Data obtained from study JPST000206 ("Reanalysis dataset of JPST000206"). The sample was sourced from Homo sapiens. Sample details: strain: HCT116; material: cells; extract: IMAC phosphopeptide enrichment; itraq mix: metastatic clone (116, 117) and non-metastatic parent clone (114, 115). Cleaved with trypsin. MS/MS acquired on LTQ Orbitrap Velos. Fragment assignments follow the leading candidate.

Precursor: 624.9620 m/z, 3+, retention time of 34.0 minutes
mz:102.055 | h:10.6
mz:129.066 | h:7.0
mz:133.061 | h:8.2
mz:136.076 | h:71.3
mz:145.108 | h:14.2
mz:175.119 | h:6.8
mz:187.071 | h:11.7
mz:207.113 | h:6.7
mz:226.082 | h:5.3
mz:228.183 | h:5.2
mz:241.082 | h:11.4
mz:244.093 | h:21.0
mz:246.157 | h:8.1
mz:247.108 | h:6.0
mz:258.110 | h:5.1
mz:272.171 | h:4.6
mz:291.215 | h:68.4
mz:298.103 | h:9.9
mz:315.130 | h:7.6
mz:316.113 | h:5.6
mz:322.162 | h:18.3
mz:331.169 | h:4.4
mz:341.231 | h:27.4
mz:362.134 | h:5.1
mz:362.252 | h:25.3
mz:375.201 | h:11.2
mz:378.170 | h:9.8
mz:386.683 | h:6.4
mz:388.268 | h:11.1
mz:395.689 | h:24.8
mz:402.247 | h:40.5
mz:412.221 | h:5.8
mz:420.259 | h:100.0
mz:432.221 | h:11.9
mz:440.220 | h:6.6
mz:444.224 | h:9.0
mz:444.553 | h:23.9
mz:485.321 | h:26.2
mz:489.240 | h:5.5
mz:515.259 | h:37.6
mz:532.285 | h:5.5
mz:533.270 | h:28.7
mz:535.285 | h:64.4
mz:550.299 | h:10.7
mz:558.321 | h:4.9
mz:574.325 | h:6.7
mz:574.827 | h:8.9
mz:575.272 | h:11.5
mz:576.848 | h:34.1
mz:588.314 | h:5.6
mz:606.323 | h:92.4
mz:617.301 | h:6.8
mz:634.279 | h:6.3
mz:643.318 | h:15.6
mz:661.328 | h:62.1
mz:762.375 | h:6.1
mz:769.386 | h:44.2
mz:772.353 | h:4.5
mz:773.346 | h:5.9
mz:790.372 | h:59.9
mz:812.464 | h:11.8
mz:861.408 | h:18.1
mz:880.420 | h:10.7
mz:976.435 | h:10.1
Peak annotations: {"291.215": "y1 +K(+144.10)", "420.259": "y2 +E", "535.285": "y3 +D", "606.323": "y4 +A", "769.386": "y5 +Y", "246.157": "b1 +(+144.10)-T", "375.201": "b2 +E", "432.221": "b3 +G", "533.270": "b4 +T", "661.328": "b5 +Q", "790.372": "b6 +E", "861.408": "b7 +A", "976.435": "b8 +D", "402.247": "y2-H2O", "588.314": "y4-H2O", "880.420": "y6-NH3", "440.220": "y6-H2O++", "515.259": "b4-H2O", "643.318": "b5-H2O", "773.346": "b6-NH3", "762.375": "a6", "187.071": "int EG", "244.093": "int DQ", "258.110": "int QE", "298.103": "int EAD-H2O", "315.130": "int ADQ", "316.113": "int EAD", "102.055": "imm(E)", "136.076": "imm(Y)", "145.108": "tag ion"}
Sequence: (+144.10)-TEGTQEADQYADEK(+144.10) (confidence 99%)
Mods: an iTRAQ 4-plex tag on the N-terminus and an iTRAQ 4-plex tag on K14; Molecular formula: C72[13C]6H121N19[15N]2O32; Calculated mass: 1871.8629 Da; Share of listed intensity explained: 70%; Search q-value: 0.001; Protein match: A-kinase anchor protein 12 (AKAP12, Q02952); Location: 1261-1274; Protein's organism: Homo sapiens; Residues whose order the peaks leave open: none